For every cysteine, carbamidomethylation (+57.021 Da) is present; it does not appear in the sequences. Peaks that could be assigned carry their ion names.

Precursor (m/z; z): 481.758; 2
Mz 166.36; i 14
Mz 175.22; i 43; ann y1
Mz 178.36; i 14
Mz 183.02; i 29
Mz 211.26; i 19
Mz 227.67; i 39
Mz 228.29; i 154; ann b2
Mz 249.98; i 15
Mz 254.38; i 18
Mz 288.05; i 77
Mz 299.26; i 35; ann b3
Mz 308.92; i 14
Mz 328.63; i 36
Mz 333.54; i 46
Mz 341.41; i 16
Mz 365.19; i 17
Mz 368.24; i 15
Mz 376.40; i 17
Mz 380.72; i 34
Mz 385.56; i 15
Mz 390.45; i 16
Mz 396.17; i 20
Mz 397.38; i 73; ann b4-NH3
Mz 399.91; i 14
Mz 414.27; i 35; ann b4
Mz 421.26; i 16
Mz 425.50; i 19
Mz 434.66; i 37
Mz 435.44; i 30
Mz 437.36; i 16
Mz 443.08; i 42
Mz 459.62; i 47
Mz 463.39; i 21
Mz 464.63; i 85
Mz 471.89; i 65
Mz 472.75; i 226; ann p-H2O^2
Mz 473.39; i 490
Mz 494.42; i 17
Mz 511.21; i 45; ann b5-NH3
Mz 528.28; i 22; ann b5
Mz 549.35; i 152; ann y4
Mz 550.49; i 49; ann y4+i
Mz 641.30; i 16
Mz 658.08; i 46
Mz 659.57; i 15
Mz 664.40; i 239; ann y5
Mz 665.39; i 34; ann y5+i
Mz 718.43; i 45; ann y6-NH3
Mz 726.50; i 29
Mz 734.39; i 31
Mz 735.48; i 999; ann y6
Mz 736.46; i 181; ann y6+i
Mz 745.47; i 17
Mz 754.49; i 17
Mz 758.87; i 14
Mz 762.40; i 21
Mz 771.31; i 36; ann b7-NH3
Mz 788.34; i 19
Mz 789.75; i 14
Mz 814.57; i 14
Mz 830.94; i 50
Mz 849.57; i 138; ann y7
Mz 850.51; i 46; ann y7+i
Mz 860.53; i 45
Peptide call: INADNFLR
Estimated probability: 99%
Modified residues: none; Calculated mass: 961.4981 Da; Intensity explained: 60%; Bond coverage: 6 of 7; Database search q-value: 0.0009; Source protein: Intradiol ring-cleavage dioxygenases domain-containing protein (M408DRAFT_332916, A0A0C2WYT5); Protein positions: 282-289; Protein's organism: Serendipita vermifera; Precursor neutral mass: 961.501 Da

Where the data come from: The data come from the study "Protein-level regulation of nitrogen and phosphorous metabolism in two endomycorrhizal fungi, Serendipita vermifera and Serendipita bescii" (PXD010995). Biological source: Serendipita vermifera MAFF 305830. Recorded for this sample: method: 2D LC-MS/MS, LTQ Orbitrap. The proteins underwent trypsin digestion. MS2 resolution: low (0.5 m/z tolerance).